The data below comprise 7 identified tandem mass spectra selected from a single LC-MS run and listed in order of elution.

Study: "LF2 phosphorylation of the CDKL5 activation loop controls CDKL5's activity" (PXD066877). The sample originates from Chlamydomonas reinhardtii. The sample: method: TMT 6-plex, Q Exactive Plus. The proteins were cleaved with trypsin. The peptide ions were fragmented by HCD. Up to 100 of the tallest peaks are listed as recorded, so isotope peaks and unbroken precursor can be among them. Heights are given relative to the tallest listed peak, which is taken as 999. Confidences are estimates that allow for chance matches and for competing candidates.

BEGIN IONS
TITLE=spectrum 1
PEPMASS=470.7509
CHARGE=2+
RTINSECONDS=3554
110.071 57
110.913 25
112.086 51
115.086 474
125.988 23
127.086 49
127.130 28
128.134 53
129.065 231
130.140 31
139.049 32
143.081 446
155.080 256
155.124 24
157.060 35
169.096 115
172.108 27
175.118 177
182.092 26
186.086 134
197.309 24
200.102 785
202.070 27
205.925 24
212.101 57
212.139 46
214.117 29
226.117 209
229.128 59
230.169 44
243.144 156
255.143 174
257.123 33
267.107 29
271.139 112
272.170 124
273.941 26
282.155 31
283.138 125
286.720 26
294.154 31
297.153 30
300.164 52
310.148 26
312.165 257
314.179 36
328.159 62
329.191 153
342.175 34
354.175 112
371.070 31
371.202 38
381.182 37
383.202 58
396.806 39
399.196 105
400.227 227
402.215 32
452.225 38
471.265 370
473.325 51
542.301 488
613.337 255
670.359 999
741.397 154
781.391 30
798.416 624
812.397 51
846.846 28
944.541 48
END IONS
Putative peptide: AAGAGAAAAGPR 99%
Species: Chlamydomonas reinhardtii
Peak labels: 112.086 immonium R-NH3, 115.086 a2, 127.086 internal-GP-CO, 127.130 reporter, 128.134 reporter, 129.065 internal-AG, 130.140 reporter, 143.081 b2, 155.080 internal-GP, 172.108 a3, 175.118 y1, 182.092 b3-H2O, 186.086 internal-GAG, 200.102 b3, 214.117 internal-AAA, 226.117 internal-AGP, 243.144 a4, 255.143 y2-NH3, 257.123 internal-AGAG, 271.139 b4, 272.170 y2, 297.153 internal-AAGP, 300.164 a5, 310.148 b5-H2O, 312.165 y3-NH3, 328.159 b5, 329.191 y3, 371.202 y9++, 381.182 b6-H2O, 383.202 y4-NH3, 399.196 b6, 400.227 y4, 452.225 b7-H2O, 542.301 y6, 613.337 y7, 670.359 y8, 741.397 y9, 781.391 y10-NH3, 798.416 y10

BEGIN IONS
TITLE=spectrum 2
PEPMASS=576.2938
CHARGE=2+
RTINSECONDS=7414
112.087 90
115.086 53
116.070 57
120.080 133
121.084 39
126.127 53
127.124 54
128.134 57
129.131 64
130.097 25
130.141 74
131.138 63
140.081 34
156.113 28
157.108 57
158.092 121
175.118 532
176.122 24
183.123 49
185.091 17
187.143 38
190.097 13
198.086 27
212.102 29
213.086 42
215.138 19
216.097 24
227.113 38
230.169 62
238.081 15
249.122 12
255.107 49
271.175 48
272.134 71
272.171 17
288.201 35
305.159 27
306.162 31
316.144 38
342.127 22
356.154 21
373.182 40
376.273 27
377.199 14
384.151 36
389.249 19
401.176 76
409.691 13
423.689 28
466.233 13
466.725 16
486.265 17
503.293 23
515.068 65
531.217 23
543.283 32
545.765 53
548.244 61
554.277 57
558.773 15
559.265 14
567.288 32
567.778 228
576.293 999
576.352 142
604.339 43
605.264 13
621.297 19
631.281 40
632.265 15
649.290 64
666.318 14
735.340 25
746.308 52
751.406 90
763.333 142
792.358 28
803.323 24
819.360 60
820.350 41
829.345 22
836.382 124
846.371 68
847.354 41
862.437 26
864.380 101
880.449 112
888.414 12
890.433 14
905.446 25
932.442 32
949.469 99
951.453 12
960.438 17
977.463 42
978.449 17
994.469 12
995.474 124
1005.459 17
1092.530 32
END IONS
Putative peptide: RDEFTNTIR 99%
Species: Chlamydomonas reinhardtii
Peak labels: 112.087 immonium R-NH3, 120.080 immonium F, 126.127 reporter, 127.124 reporter, 128.134 reporter, 129.131 reporter, 130.141 reporter, 131.138 reporter, 157.108 y1-H2O, 158.092 y1-NH3, 175.118 y1, 176.122 y1 isotope, 187.143 internal-TI-CO, 198.086 internal-TN-H2O, 215.138 internal-TI, 216.097 internal-TN, 249.122 internal-FT, 255.107 b2-NH3, 271.175 y2-NH3, 272.134 b2, 288.201 y2, 316.144 b5-H2O++, 373.182 a3, 384.151 b3-NH3, 389.249 y3, 401.176 b3, 423.689 b7-H2O++, 486.265 y4-NH3, 503.293 y4, 531.217 b4-NH3, 548.244 b4, 567.288 parent-H2O++, 567.778 parent-NH3++, 576.293 parent++, 604.339 y5, 621.297 a5, 631.281 b5-H2O, 632.265 b5-NH3, 649.290 b5, 735.340 a6, 746.308 b6-NH3, 751.406 y6, 763.333 b6, 836.382 a7, 846.371 b7-H2O, 847.354 b7-NH3, 862.437 y7-H2O, 864.380 b7, 880.449 y7, 949.469 a8, 960.438 b8-NH3, 977.463 b8, 978.449 y8-NH3, 995.474 y8

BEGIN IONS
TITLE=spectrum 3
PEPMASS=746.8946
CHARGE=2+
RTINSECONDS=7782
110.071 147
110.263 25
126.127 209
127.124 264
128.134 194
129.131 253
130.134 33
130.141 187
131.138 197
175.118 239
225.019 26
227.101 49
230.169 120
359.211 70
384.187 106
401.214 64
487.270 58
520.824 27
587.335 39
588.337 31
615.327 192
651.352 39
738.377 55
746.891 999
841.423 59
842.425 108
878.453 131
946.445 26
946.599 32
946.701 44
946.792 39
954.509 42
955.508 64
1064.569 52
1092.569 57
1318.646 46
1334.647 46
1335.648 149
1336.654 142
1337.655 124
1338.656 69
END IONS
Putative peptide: (+229.16)-EQQPELHPER at M+1 99%
Species: Chlamydomonas reinhardtii
Peak labels: 110.071 immonium H, 126.127 reporter, 127.124 reporter, 128.134 reporter, 129.131 reporter, 130.134 reporter, 130.141 reporter, 131.138 reporter, 175.118 y1, 227.101 internal-PE, 230.169 whole tag, 359.211 b1, 384.187 y3-NH3, 401.214 y3, 487.270 b2, 587.335 a3, 588.337 a3 isotope, 615.327 b3, 651.352 y5, 841.423 b5, 842.425 b5 isotope, 954.509 b6, 955.508 b6 isotope

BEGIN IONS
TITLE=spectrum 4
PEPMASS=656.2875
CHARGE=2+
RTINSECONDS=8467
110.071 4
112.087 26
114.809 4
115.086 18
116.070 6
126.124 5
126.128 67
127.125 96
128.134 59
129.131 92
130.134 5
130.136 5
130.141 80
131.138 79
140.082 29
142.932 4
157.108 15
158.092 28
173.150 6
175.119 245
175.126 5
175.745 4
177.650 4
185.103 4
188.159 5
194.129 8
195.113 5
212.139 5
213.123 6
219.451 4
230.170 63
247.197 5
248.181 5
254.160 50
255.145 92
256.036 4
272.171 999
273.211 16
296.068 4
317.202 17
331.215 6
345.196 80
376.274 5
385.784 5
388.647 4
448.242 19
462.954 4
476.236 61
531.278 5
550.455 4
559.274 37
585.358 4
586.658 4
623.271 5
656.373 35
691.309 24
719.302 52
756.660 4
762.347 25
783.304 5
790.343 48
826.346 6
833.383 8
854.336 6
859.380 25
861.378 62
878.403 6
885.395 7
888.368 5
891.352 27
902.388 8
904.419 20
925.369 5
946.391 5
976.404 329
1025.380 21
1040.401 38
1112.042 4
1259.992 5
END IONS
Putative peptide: (+229.16)-N(+0.98)MM(+15.99)C(+57.02)AADPR 98%
Species: Chlamydomonas reinhardtii
Peak labels: 112.087 immonium R-NH3, 126.124 reporter, 126.128 reporter, 127.125 reporter, 128.134 reporter, 129.131 reporter, 130.134 reporter, 130.136 reporter, 130.141 reporter, 131.138 reporter, 157.108 y1-H2O, 158.092 y1-NH3, 175.119 y1, 230.170 whole tag, 254.160 y2-H2O, 255.145 y2-NH3, 272.171 y2, 317.202 a1, 345.196 b1, 448.242 a2, 476.236 b2, 559.274 b3-CH4SO, 623.271 b3, 719.302 b4-CH4SO, 783.304 b4, 790.343 b5-CH4SO, 826.346 a5, 854.336 b5, 861.378 b6-CH4SO, 925.369 b6, 976.404 b7-CH4SO, 1040.401 b7

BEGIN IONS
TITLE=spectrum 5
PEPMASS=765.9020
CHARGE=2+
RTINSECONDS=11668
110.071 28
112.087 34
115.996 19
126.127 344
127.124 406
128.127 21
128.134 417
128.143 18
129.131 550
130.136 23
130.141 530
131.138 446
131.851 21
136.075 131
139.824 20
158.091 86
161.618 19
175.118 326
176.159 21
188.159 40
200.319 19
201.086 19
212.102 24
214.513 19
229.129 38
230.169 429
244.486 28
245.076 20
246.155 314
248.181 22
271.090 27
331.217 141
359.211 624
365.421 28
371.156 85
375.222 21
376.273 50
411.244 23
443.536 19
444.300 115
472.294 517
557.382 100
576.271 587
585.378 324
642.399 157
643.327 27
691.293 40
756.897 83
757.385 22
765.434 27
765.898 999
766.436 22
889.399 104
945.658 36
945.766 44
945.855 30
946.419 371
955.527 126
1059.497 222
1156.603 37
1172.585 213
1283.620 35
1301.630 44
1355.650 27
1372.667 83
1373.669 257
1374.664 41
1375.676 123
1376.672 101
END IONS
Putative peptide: (+229.16)-ELIGPTDSNQ(+0.98)AR 98%
Species: Chlamydomonas reinhardtii
Peak labels: 112.087 immonium R-NH3, 126.127 reporter, 127.124 reporter, 128.127 reporter, 128.134 reporter, 128.143 reporter, 129.131 reporter, 130.136 reporter, 130.141 reporter, 131.138 reporter, 158.091 y1-NH3, 175.118 y1, 201.086 internal-Q(+0.98)A, 229.129 y2-NH3, 230.169 whole tag, 246.155 y2, 331.217 a1, 359.211 b1, 371.156 internal-GPTD, 444.300 a2, 472.294 b2, 557.382 a3, 576.271 y5, 585.378 b3, 642.399 b4, 691.293 y6, 756.897 parent-H2O++, 757.385 parent-NH3++, 765.898 parent++, 889.399 y8, 946.419 y9, 955.527 b7, 1059.497 y10, 1156.603 b9, 1172.585 y11

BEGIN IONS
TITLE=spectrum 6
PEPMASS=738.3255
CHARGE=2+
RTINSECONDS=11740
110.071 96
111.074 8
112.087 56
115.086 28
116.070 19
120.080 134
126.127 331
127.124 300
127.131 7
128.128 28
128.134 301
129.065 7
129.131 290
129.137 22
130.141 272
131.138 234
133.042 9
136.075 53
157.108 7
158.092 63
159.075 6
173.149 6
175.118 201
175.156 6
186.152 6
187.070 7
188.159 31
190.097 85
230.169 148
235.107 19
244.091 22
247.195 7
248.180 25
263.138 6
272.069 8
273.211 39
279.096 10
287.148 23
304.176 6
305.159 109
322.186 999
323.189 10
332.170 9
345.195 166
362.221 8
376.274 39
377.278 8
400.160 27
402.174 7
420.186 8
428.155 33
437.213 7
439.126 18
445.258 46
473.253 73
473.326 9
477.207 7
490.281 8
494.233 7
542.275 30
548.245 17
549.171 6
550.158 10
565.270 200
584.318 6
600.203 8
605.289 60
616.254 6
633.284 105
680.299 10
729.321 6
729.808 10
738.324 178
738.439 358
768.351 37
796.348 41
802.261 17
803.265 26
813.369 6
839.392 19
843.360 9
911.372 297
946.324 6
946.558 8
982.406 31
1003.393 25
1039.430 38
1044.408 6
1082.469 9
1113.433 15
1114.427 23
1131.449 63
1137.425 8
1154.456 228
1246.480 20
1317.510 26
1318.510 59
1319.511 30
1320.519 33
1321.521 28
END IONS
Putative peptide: (+229.16)-DQC(+57.02)YN(+0.98)AGDFR 99%
Species: Chlamydomonas reinhardtii
Peak labels: 112.087 immonium R-NH3, 120.080 immonium F, 126.127 reporter, 127.124 reporter, 127.131 reporter, 128.128 reporter, 128.134 reporter, 129.065 internal-AG, 129.131 reporter, 129.137 reporter, 130.141 reporter, 131.138 reporter, 133.042 immonium C(cam), 136.075 immonium Y, 157.108 y1-H2O, 158.092 y1-NH3, 159.075 internal-N(+0.98)A-CO, 175.118 y1, 187.070 internal-N(+0.98)A, 230.169 whole tag, 244.091 internal-N(+0.98)AG, 279.096 internal-YN(+0.98), 304.176 y2-H2O, 305.159 y2-NH3, 322.186 y2, 323.189 y2 isotope, 345.195 b1, 420.186 y3-NH3, 437.213 y3, 439.126 internal-C(+57.02)YN(+0.98), 445.258 a2, 473.253 b2, 477.207 y4-NH3, 494.233 y4, 548.245 y5-NH3, 565.270 y5, 605.289 a3, 616.254 b3-NH3, 633.284 b3, 680.299 y6, 729.321 parent-H2O++, 729.808 parent-NH3++, 738.324 parent++, 768.351 a4, 796.348 b4, 843.360 y7, 911.372 b5, 982.406 b6, 1003.393 y8, 1039.430 b7, 1113.433 y9-H2O, 1114.427 y9-NH3, 1131.449 y9, 1137.425 b8-NH3, 1154.456 b8

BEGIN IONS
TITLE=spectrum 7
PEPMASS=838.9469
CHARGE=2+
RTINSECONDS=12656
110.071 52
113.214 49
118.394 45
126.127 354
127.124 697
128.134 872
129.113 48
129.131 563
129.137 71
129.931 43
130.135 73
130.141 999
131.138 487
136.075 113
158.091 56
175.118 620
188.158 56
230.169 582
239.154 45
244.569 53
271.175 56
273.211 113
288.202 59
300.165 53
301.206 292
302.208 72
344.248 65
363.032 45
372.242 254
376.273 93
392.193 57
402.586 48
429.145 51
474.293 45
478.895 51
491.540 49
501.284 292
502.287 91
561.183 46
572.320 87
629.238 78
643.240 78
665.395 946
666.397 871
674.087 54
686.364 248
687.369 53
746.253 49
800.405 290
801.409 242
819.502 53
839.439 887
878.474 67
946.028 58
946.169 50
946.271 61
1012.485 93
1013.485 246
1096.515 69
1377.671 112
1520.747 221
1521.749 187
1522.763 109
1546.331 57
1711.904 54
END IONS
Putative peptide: (+229.16)-AAEANNPN(+0.98)TYIIR 90%
Species: Chlamydomonas reinhardtii
Peak labels: 126.127 reporter, 127.124 reporter, 128.134 reporter, 129.113 immonium R, 129.131 reporter, 129.137 reporter, 130.135 reporter, 130.141 reporter, 131.138 reporter, 136.075 immonium Y, 158.091 y1-NH3, 175.118 y1, 230.169 whole tag, 271.175 y2-NH3, 273.211 a1, 288.202 y2, 301.206 b1, 302.208 b1 isotope, 344.248 a2, 372.242 b2, 501.284 b3, 502.287 b3 isotope, 572.320 b4, 665.395 y5, 686.364 b5, 687.369 b5 isotope, 800.405 b6, 801.409 b6 isotope, 1012.485 b8, 1096.515 b9-NH3